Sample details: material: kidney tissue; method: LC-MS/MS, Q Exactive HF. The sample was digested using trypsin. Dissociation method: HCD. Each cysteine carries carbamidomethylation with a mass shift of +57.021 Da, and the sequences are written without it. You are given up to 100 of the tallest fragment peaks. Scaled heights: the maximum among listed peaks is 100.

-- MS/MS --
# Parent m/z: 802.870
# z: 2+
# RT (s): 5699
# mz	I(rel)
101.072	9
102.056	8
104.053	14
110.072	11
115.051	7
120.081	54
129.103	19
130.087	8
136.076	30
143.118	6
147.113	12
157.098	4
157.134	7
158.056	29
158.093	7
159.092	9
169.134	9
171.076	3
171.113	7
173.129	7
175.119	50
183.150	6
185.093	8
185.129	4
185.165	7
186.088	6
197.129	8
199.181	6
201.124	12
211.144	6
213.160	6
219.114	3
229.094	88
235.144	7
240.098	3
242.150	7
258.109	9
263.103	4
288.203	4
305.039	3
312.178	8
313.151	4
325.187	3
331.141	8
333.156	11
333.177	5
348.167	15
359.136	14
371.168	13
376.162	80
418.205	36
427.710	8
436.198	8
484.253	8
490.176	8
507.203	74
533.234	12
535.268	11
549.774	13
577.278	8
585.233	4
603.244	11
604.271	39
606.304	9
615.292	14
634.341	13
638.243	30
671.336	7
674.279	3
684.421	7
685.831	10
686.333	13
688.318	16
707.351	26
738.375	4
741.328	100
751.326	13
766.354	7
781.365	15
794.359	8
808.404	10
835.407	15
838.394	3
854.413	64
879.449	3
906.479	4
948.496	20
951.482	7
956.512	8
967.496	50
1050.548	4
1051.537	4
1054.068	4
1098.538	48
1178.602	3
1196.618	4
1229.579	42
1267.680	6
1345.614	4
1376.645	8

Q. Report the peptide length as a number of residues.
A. 13 residues.

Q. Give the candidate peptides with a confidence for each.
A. [+43.0058]-NAFMMLIHADQDR (99%)

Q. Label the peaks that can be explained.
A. immonium Q = 101.072; immonium M = 104.053; immonium H = 110.072; immonium F = 120.081; b1 = 158.056; y1-NH3 = 158.093; y1 = 175.119; int. AF = 219.114; b2 = 229.094; a3 = 348.167; b3-NH3 = 359.136; y6²⁺ = 371.168; b3 = 376.162; y3 = 418.205; y7²⁺ = 427.710; y8²⁺ = 484.253; b4-NH3 = 490.176; b4 = 507.203; y4 = 533.234; y9²⁺ = 549.774; y5 = 604.271; y10²⁺ = 615.292; b5 = 638.243; y6 = 741.328; b6 = 751.326; precursor-NH3²⁺ = 794.359; y7 = 854.413; y8 = 967.496; y9 = 1098.538; y10 = 1229.579; y11 = 1376.645

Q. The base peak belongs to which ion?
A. m/z 741.328 is assigned as y6, that is, the last 6 residues (HADQDR), charge 1+.

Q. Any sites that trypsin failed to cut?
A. No site was missed.

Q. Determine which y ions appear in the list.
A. y1, y3, y4, y5, y6, y7, y8, y9, y10 and y11.